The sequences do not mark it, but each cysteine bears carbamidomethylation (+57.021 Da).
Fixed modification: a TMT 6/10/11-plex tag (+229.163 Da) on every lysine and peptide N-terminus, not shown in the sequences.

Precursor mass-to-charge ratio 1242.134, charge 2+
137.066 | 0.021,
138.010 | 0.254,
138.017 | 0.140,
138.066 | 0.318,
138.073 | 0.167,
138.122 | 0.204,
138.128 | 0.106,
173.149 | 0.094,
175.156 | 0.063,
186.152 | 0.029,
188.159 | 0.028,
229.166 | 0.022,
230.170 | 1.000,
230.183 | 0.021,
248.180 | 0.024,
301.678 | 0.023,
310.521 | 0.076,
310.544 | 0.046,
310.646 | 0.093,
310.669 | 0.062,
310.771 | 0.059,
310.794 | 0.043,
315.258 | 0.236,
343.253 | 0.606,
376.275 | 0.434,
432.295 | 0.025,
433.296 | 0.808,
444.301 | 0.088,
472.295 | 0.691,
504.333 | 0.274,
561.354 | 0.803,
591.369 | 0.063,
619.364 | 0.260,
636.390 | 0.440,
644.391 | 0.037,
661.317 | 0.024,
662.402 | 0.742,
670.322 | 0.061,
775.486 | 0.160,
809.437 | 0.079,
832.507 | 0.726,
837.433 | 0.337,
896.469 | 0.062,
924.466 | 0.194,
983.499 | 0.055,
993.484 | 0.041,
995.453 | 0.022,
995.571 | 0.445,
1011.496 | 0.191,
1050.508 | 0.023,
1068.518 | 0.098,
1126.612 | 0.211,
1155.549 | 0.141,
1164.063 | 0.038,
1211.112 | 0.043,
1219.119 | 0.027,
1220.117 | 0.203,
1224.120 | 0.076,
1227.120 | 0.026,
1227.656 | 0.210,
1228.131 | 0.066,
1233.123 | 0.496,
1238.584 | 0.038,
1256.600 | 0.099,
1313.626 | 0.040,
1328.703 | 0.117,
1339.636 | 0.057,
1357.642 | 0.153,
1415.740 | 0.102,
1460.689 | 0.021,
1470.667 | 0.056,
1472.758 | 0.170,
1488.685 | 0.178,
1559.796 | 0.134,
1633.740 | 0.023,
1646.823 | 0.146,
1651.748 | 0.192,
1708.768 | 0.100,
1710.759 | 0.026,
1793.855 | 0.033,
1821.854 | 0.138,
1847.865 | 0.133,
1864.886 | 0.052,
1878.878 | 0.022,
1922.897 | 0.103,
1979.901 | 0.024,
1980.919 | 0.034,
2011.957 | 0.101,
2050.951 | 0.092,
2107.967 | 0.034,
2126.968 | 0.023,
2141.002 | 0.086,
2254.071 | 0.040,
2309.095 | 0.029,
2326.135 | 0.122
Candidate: LEFW[+31.9898]SSGSTTMYGLTGAGK [0.90]
Modifications: dioxidation on W4
Explained intensity: 78%
Neutral mass: 2482.253 Da
Residues whose order the peaks leave open: none
Identified fragments: whole tag (230.170), a1 (315.258), b1 (343.253), y1 (376.275), y2 (433.296), a2 (444.301), b2 (472.295), y3 (504.333), y4 (561.354), a3 (591.369), b3 (619.364), y5-H2O (644.391), y5 (662.402), y6 (775.486), a4 (809.437), y7 (832.507), b4 (837.433), a5 (896.469), b5 (924.466), a6 (983.499), b6-H2O (993.484), y8 (995.571), b6 (1011.496), b7-H2O (1050.508), b7 (1068.518), y9 (1126.612), b8 (1155.549), y10 (1227.656), p-H2O++ (1233.123), b9-H2O (1238.584), b9 (1256.600), y11 (1328.703), b10-H2O (1339.636), b10 (1357.642), y12 (1415.740), a11 (1460.689), b11-H2O (1470.667), y13 (1472.758), b11 (1488.685), y14 (1559.796), b12-H2O (1633.740), y15 (1646.823), b12 (1651.748), b13 (1708.768), a14 (1793.855), b14 (1821.854), y16-NH3 (1847.865), y16 (1864.886), b15 (1922.897), y17 (2011.957), b17 (2050.951), b18 (2107.967), y18 (2141.002)

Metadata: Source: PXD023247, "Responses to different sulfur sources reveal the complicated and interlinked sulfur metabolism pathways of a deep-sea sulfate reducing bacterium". Sample source (organism): Oceanidesulfovibrio marinus. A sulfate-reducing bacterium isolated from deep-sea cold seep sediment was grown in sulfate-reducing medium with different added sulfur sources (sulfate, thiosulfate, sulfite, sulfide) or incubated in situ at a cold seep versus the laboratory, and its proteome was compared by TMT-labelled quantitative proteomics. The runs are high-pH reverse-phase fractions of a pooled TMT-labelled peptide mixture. Cleavage enzyme: trypsin. The instrument was Q Exactive Plus, and the fragmentation method was HCD.